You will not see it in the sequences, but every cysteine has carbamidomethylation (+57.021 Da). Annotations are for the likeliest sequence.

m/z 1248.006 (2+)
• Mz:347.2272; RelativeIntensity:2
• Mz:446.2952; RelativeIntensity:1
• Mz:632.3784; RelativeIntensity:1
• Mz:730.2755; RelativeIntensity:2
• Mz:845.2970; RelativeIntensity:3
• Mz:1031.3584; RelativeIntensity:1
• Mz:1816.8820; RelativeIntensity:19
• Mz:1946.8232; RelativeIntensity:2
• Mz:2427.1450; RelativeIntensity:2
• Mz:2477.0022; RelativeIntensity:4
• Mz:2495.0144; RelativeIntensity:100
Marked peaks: y3 at 347.2272, y4 at 446.2952, y5 at 632.3784, b7 at 730.2755, b8 at 845.2970, b10 at 1031.3584
Best hit: GPDEAMEDGEEGSDDEAEWVVTK (confidence 0.90)
Molecular formula: C102H151N25O46S; Theoretical neutral mass: 2493.9966 Da; Explained intensity: 7%; Source protein: EH domain-containing protein 2 (EHD2, Q9NZN4); Species: Homo sapiens; Measured neutral mass: 2493.997 Da; Order not fixed by the main ion series: G1-E7, G9-E10, E11-E18, V21-K23

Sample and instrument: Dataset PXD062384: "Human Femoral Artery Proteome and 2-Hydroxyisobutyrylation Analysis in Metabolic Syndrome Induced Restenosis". The sample was prepared from Homo sapiens. The peptides come from proteins digested with trypsin. Acquisition was done on timsTOF Pro. Fragments with a clear isotope pattern were recalculated as singly charged ions.